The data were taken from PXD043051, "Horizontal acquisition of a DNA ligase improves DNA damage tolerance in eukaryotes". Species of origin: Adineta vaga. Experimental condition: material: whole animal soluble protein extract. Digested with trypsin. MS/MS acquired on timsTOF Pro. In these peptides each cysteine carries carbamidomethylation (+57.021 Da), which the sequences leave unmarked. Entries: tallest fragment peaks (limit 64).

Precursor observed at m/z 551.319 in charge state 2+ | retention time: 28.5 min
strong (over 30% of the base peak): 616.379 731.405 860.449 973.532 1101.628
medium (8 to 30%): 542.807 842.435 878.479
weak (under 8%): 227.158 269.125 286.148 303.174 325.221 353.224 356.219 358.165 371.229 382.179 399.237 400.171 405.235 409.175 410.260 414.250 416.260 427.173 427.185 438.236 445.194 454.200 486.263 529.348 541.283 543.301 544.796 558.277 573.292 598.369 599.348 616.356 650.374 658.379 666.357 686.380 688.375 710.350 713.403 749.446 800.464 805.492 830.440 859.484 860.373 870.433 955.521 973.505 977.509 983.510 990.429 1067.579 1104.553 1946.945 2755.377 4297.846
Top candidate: KLEDSLLQR
How sure: 99%
Mods: none
Monoisotopic mass: 1100.6190 Da
Share of listed intensity explained: 79%
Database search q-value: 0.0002
Order not shown by the fragments: Q8-R9
Matched peaks: {"286.148": "y2-NH3+", "303.174": "y2+", "353.224": "b3-H2O+", "371.229": "b3+", "399.237": "y3-NH3+", "416.260": "y3+", "445.194": "int LEDS", "486.263": "b4+", "529.348": "y4+", "542.807": "p-NH3++", "573.292": "b5+", "598.369": "y5-H2O+", "599.348": "y5-NH3+", "616.379": "y5+", "658.379": "a6+", "686.380": "b6+", "713.403": "y6-H2O+", "731.405": "y6+", "842.435": "y7-H2O+", "860.449": "y7+", "955.521": "y8-H2O+", "973.532": "y8+", "1101.628": "p+"}